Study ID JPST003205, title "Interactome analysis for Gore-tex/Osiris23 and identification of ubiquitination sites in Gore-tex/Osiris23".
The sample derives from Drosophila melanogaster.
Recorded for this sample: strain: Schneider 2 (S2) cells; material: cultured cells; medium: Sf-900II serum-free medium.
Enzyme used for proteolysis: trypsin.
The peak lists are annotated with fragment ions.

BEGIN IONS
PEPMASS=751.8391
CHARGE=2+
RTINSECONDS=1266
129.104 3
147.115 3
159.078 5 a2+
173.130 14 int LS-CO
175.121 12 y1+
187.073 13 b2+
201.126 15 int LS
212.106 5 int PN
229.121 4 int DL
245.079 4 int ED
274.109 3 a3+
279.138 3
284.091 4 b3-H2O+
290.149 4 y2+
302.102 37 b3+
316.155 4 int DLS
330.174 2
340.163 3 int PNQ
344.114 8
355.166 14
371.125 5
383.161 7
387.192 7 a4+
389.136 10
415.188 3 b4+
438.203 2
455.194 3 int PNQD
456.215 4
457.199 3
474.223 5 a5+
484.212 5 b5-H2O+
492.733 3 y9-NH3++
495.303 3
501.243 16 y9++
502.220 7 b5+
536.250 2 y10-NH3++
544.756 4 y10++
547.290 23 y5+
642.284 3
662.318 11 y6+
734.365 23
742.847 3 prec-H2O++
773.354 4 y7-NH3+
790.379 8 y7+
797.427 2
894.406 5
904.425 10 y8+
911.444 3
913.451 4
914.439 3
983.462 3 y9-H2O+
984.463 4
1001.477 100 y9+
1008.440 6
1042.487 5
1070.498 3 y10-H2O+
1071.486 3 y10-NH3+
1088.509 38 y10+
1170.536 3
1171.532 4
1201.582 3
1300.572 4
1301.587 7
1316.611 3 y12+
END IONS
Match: GEDLSPNQDGSIDR (confident)
Modifications: none | Molecular formula: C59H95N19O27 | Calculated monoisotopic mass: 1501.6645 Da | Precursor error: -0.6 ppm | Matched intensity: 73% | Bonds covered: 10 of 13 | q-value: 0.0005 | Protein: FK506-binding protein 59 (Fkbp59, Q9VL78) | Neutral mass: 1501.664 Da